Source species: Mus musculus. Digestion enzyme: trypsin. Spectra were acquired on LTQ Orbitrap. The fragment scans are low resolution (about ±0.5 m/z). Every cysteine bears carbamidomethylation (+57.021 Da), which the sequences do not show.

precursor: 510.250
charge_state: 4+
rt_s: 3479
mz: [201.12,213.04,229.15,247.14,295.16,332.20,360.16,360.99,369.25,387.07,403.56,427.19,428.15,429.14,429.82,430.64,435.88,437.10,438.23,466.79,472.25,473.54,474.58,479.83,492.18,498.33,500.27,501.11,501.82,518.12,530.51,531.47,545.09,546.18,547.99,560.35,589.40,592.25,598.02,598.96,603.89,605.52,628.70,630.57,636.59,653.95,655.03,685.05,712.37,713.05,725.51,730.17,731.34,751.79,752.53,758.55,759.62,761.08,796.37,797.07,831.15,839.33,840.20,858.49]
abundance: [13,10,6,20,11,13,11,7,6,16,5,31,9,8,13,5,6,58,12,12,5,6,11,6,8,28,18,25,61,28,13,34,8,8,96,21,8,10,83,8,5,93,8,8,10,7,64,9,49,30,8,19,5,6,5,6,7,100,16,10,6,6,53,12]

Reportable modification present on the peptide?
Yes; a heavy SILAC label on K18.

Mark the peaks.
589.40	y(4)
295.16	y(4)^2
858.49	y(7) +GPD
429.82	y(7)^2
498.33	y(8)^2 +H
547.99	y(9)^2 +V
605.52	y(10)^2 +D
655.03	y(11)^2 +V
437.10	y(11)^3
712.37	y(12)^2 +D
761.08	y(13)^2 +P
796.37	y(14)^2 +A
531.47	y(14)^3
840.20	y(15)^2 +S
560.35	y(15)^3
598.02	y(16)^3 +I
247.14	b(2) +MD
360.16	b(3) +I
518.12	b(5) +SA
730.17	b(7) +PD
725.51	b(14)^2
332.20	a(3)
731.34	b(7) M+1

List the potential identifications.
MDISAPDVDVHGPDWHLK(+6) (very high, 99%)

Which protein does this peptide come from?
AHNAK nucleoprotein (Ahnak, E9Q616), residues 3948 to 3965.

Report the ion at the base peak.
It is y(13)^2 at m/z 761.08: the last 13 residues (PDVDVHGPDWHLK), charge 2+.

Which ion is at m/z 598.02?
The peak at m/z 598.02 is assigned to y(16)^3, which represents the last 16 residues (ISAPDVDVHGPDWHLK), charge 3+.